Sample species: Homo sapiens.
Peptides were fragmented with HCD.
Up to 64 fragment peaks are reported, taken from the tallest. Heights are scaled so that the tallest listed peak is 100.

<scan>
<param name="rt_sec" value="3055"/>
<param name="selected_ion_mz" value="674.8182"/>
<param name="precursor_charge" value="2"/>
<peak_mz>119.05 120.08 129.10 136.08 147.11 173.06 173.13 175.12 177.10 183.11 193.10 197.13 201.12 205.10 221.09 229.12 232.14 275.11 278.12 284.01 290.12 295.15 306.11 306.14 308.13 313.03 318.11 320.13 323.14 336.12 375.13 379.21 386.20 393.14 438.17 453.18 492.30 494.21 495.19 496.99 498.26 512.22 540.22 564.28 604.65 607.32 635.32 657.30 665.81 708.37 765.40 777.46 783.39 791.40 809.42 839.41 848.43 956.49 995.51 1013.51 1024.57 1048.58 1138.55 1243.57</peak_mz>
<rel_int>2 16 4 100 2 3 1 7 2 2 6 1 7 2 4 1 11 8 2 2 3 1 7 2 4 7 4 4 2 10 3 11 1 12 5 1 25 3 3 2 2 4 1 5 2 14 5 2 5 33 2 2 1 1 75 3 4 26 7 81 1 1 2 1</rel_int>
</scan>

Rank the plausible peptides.
DGYGFTTDLFGR
Assignment confidence: 0.99

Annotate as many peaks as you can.
y1 175.12
y2 232.14
y3 379.21
y4 492.30
y5 607.32
y6 708.37
y7 809.42
y8 956.49
y9 1013.51
b2 173.06
b3 336.12
b4 393.14
b5 540.22
y9-H2O 995.51
y9-H2O²⁺ 498.26
b3-H2O 318.11
b4-H2O 375.13
a3 308.13
a5 512.22
p-H2O²⁺ 665.81
int(GF-CO) 177.10
int(GY-CO) 193.10
int(DL-CO) 201.12
int(GF) 205.10
int(GY) 221.09
int(DL) 229.12
int(GYG) 278.12
int(GFT) 306.14
immonium F 120.08
immonium Y 136.08

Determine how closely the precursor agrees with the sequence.
Referenced to the computed m/z of 674.8120, the error is +9.1 ppm.